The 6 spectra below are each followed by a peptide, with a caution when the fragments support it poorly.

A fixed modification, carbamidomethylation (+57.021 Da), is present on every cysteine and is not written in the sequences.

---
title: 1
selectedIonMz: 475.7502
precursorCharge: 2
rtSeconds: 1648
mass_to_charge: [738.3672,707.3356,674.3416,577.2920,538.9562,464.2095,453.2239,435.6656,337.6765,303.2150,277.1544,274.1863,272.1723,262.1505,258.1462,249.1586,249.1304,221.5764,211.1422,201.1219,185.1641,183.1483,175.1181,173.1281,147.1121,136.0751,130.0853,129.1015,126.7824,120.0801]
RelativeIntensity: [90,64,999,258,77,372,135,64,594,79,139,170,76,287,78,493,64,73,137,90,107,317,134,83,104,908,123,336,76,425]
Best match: YLPLSDSR
Match confidence: high
PTMs: none
Bond coverage: 5 of 7
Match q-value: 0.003
Taxon: Caenorhabditis elegans
Peak identities: imm. Y at 136.08 | LS-CO internal at 173.13 | y1 at 175.12 | LP-CO internal at 183.15 | LS internal at 201.12 | LP internal at 211.14 | a2 at 249.16 | y2 at 262.15 | b2 at 277.15 | y6(2+) at 337.68 | y4 at 464.21 | y5 at 577.29 | y6 at 674.34

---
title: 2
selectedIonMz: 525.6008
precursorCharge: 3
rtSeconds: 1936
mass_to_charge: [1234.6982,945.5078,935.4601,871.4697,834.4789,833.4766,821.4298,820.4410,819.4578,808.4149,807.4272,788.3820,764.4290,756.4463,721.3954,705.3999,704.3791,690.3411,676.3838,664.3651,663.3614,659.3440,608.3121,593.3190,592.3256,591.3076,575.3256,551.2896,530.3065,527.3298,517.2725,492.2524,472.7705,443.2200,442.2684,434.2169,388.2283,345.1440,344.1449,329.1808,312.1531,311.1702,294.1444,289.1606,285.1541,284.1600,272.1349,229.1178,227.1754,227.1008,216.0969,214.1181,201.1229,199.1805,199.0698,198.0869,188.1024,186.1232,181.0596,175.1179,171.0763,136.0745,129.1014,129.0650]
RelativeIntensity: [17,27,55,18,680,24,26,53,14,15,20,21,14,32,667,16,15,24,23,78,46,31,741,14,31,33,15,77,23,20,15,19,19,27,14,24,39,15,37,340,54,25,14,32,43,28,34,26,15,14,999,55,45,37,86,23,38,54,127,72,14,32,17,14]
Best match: KDFALDPEEQNLR
Match confidence: fairly high
PTMs: none
Bond coverage: 6 of 12
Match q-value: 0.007
Taxon: Caenorhabditis elegans
Peak identities: y1 at 175.12 | b2-NH3 at 227.10 | y7-H2O(2+) at 434.22 | y7(2+) at 443.22 | y4 at 530.31 | b5 at 575.33 | y5 at 659.34 | b6 at 690.34 | y6 at 788.38

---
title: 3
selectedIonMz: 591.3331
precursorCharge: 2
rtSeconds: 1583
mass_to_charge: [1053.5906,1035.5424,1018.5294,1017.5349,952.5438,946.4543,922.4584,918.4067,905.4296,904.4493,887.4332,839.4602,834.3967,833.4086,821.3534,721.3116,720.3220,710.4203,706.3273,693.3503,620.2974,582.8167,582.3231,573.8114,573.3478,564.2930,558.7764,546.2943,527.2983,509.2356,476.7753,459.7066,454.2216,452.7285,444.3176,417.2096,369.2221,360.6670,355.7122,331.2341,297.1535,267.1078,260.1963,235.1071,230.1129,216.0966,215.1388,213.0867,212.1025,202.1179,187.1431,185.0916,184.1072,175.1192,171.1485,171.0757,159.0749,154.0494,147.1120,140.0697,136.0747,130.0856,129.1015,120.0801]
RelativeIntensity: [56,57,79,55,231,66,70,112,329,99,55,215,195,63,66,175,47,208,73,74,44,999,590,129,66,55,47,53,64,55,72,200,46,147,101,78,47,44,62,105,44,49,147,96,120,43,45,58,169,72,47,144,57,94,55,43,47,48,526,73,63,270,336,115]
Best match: QTIEHELALK
Match confidence: fairly high
PTMs: none
Bond coverage: 8 of 9
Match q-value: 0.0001
Taxon: Caenorhabditis elegans
Peak identities: y1-H2O at 129.10 | y1-NH3 at 130.09 | y1 at 147.11 | TI-CO internal at 187.14 | a2 at 202.12 | b2-H2O at 212.10 | b2-NH3 at 213.09 | TI internal at 215.14 | b2 at 230.11 | y2 at 260.20 | EH internal at 267.11 | y3 at 331.23 | y6(2+) at 355.71 | b6-H2O(2+) at 360.67 | b7-H2O(2+) at 417.21 | y4 at 444.32 | b8-H2O(2+) at 452.73 | y8(2+) at 476.78 | IEHE internal at 509.24 | y9(2+) at 527.30 | precursor-H2O(2+) at 582.32 | precursor-NH3(2+) at 582.82 | y6 at 710.42 | b6-H2O at 720.32 | b6-NH3 at 721.31 | b7-H2O at 833.41 | b7-NH3 at 834.40 | y7 at 839.46 | b8-H2O at 904.45 | b8-NH3 at 905.43 | b8 at 922.46 | y8 at 952.54 | b9-H2O at 1017.53 | b9 at 1035.54 | y9 at 1053.59

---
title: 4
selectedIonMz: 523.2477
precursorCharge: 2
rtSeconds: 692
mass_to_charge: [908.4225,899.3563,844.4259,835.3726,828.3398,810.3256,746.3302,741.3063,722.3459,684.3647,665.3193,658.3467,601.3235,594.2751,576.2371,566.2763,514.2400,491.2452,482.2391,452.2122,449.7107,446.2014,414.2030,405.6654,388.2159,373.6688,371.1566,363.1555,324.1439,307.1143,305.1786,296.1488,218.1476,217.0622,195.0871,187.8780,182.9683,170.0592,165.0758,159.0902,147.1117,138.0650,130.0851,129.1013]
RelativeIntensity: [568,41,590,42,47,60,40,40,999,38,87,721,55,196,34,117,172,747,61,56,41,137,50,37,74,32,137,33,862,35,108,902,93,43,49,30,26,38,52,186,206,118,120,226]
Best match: HWGGGVM[+15.9949]SAK
Match confidence: high
PTMs: oxidation on M7
Bond coverage: 7 of 9
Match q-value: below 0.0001
Taxon: Caenorhabditis elegans
Peak identities: y1-H2O at 129.10 | y1-NH3 at 130.09 | y1 at 147.11 | imm. W at 159.09 | y2 at 218.15 | a2 at 296.15 | y3 at 305.18 | b2 at 324.14 | b3-H2O at 363.16 | b7(2+) at 371.16 | y4-CH4SO at 388.22 | b8-H2O(2+) at 405.67 | y9-NH3(2+) at 446.20 | y4 at 452.21 | precursor-CH4SO(2+) at 491.25 | precursor-H2O(2+) at 514.24 | a6 at 566.28 | b6 at 594.28 | y7-CH4SO at 601.32 | y8-CH4SO at 658.35 | y7 at 665.32 | y8 at 722.35 | b7 at 741.31 | b8-H2O at 810.33 | b8 at 828.34 | b9-CH4SO at 835.37 | y9-CH4SO at 844.43 | y9 at 908.42

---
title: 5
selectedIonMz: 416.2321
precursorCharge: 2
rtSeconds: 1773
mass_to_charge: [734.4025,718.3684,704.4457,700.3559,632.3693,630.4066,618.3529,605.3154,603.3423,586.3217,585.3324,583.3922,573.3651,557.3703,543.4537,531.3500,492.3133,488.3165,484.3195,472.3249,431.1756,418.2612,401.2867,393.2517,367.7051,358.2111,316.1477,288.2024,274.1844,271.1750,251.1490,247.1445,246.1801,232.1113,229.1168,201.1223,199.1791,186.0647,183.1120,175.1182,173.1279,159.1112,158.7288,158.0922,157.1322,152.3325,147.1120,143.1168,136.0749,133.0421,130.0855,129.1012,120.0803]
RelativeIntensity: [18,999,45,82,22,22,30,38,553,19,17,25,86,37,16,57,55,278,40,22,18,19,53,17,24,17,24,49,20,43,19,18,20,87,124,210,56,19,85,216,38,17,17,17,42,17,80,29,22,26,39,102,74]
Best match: IDDSLLR
Match confidence: low
Other possibilities: IDDSIIR, low
Peak identities under the best match: y1-NH3 at 158.09 | y1 at 175.12 | a2 at 201.12 | b2 at 229.12 | y2-NH3 at 271.18 | y2 at 288.20 | a3 at 316.15 | y3 at 401.29 | b4 at 431.18 | y4 at 488.32 | y5-H2O at 585.33 | y5-NH3 at 586.32 | y5 at 603.34 | y6-H2O at 700.36 | y6 at 718.37

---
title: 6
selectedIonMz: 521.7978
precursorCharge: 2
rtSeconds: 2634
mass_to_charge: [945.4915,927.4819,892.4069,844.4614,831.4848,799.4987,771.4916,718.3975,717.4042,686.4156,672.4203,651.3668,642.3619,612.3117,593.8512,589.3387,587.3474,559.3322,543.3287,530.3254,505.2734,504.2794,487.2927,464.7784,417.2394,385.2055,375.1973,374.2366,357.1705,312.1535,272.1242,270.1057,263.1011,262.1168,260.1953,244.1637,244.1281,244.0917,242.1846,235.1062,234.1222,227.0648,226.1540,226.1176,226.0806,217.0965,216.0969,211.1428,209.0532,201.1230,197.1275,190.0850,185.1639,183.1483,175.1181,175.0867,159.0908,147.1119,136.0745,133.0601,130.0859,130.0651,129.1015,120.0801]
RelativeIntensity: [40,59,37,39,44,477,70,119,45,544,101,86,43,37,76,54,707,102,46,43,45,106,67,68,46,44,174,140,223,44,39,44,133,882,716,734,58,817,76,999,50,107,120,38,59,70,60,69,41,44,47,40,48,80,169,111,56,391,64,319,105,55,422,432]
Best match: DQLVGLLER
Match confidence: high
PTMs: none
Bond coverage: 6 of 8
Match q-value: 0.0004
Peak identities: y1 at 175.12 | a2 at 216.10 | b2-H2O at 226.08 | b2-NH3 at 227.06 | b2 at 244.09 | b3 at 357.17 | y3 at 417.24 | y4 at 530.33 | y5 at 587.35 | y6 at 686.42 | y7 at 799.50

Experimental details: Material from Caenorhabditis elegans was analysed. Experimental condition: material: embryos; treatment: heat stress (26 °C); extract: GFP-Trap immunoprecipitation. The peptides come from proteins digested with trypsin. The instrument was Orbitrap Exploris 480, and the fragmentation method was HCD.